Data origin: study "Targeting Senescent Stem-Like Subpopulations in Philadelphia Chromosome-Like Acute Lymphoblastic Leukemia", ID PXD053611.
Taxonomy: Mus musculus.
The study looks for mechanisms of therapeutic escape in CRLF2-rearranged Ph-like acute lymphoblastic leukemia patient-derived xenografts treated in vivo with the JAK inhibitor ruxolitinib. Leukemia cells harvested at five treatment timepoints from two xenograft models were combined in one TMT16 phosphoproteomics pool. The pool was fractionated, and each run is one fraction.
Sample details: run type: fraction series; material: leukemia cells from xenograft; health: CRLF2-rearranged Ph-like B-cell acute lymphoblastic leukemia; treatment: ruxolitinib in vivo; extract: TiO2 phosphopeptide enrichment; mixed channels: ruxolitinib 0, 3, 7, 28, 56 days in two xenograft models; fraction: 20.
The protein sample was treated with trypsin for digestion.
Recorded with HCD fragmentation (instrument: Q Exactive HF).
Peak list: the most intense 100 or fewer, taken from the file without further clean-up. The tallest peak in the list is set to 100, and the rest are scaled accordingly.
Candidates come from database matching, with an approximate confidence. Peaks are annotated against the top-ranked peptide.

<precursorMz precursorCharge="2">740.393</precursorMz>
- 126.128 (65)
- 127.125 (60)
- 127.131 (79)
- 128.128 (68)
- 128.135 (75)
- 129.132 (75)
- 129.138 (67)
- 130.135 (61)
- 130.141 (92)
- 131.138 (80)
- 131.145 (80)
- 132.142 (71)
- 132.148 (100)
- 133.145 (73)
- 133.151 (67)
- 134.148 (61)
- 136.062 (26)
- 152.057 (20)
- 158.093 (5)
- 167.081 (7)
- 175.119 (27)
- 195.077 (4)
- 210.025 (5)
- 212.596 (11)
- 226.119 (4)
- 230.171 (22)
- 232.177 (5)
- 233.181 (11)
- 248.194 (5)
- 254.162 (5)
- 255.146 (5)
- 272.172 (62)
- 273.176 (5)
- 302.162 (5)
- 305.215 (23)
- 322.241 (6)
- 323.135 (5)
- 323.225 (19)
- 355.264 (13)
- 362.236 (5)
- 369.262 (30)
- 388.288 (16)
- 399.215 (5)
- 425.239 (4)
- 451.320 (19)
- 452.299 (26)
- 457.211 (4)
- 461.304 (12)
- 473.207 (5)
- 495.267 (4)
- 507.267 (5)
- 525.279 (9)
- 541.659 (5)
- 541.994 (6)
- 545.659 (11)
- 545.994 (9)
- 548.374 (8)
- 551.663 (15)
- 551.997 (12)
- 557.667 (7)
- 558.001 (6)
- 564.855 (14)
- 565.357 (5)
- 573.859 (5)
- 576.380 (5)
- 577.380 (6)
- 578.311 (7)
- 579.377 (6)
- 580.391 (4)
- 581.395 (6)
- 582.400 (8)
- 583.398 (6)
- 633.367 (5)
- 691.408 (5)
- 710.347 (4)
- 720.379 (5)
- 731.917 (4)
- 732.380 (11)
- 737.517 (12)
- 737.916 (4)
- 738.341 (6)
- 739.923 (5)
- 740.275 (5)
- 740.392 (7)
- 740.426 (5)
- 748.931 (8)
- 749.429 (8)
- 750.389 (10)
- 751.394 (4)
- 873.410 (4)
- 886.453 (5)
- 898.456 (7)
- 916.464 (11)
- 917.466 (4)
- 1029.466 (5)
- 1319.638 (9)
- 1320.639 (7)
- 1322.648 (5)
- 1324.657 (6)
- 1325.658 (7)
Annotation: 451.320 = y1; 579.377 = y2; 362.236 = b1; 578.311 = b3; 738.341 = b4; 1029.466 = b6; 710.347 = a4; 740.392 = prec++; 305.215 = whole tag; 126.128 = reporter; 127.125 = reporter; 127.131 = reporter; 128.128 = reporter; 128.135 = reporter; 129.132 = reporter; 129.138 = reporter; 130.135 = reporter; 130.141 = reporter; 131.138 = reporter; 131.145 = reporter; 132.142 = reporter; 132.148 = reporter; 133.145 = reporter; 133.151 = reporter; 134.148 = reporter
Rank 1: [TMTpro]-GSEC[Carbamidomethyl]YQK[TMTpro]
Certainty: 0.90
Lower-ranked matches: none in contention
PTMs: a TMTpro tag on the N-terminus, carbamidomethylation on C4 and a TMTpro tag on K7
Theoretical neutral mass: 1478.7685 Da
Explained intensity: 65%
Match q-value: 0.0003
Species: Mus musculus
Order not shown by the fragments: S2-E3